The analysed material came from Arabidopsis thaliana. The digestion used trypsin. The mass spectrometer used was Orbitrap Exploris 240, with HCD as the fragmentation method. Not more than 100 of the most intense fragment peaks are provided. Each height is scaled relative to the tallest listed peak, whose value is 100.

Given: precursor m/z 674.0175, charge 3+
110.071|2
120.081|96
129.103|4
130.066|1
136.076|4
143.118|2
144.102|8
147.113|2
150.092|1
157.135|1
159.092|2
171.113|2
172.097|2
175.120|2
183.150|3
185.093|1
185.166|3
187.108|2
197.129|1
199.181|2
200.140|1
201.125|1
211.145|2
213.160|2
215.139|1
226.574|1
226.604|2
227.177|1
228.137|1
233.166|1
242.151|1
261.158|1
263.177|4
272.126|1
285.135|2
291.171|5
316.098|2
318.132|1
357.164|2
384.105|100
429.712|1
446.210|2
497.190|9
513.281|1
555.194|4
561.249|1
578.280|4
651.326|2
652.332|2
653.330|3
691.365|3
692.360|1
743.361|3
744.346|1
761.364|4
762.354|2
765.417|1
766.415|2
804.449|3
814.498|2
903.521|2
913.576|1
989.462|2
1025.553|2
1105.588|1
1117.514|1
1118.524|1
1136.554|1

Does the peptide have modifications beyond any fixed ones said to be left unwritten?
None to report.

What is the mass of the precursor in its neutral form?
The neutral mass is 2019.031 Da, from (m/z − 1.00728) × 3.

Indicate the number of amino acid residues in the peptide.
17 residues.

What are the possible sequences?
FHFELSPMQVLITENSK
Conf.: confident
Not ruled out: none

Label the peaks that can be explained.
ion	m/z
H immonium	110.071
F immonium	120.081
y1-H2O	129.103
y1	147.113
b2	285.135
b7²⁺	429.712
b4	561.249
y5	578.280
y6	691.365
b6-H2O	743.361
b6	761.364
y7	804.449
y8	903.521
b8	989.462
b9	1117.514
b9 iso1	1118.524

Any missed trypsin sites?
Count: 0.

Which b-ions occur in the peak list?
b2, b4, b6, b7, b8 and b9.

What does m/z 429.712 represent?
m/z 429.712 corresponds to b7²⁺, i.e. the first 7 residues (FHFELSP), charge 2+.

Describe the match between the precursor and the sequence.
A theoretical m/z of 674.0118 puts the error at +8.5 ppm.